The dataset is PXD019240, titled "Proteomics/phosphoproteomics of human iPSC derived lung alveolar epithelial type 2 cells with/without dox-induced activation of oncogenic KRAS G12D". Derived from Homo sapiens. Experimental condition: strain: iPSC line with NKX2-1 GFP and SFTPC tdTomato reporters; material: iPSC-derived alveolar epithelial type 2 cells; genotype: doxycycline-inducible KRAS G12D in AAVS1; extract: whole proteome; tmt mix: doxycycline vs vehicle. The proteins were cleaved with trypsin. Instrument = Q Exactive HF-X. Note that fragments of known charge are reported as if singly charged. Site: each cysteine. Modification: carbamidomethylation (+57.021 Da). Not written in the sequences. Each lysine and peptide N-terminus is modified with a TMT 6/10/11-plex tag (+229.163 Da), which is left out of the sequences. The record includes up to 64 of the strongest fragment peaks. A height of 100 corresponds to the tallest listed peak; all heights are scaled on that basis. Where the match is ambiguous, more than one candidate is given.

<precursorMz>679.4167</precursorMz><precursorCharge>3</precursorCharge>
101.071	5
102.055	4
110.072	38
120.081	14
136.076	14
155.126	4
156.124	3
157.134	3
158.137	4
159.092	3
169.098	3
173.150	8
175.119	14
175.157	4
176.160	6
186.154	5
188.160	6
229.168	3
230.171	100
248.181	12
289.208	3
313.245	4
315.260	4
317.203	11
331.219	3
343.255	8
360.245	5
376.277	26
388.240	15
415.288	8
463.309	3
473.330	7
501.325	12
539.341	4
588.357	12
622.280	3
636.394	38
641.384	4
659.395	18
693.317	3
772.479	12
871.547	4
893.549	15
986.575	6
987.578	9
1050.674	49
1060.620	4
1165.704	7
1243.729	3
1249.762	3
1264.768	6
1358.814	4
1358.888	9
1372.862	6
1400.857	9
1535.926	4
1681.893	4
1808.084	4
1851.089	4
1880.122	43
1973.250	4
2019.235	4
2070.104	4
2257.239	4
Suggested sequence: SALSAIVN[Deamidated]GKPYK (confident, 99%)
Elemental formula: C85[13C]12H161N18[15N]3O25 | Precursor error: -0.2 ppm | Matched intensity: 57% | Bonds covered: 11 of 12 | Source protein: Acyl-CoA synthetase short-chain family member 3, mitochondrial (ACSS3, Q9H6R3) | Order not fixed by the main ion series: G9-K10
Assigned peaks:
230.171 → cleaved tag
1050.674 → y5
636.394 → y3
376.277 → y1
659.395 → b5
388.240 → b2
136.076 → imm Y
772.479 → b6
501.325 → b3
588.357 → b4
317.203 → b1
1400.857 → b10
415.288 → int. GK
473.330 → a3
1165.704 → y6
1264.768 → y7
1372.862 → a10
986.575 → b8
360.245 → a2
871.547 → b7
539.341 → y2
1535.926 → y10
641.384 → b5-H2O
289.208 → a1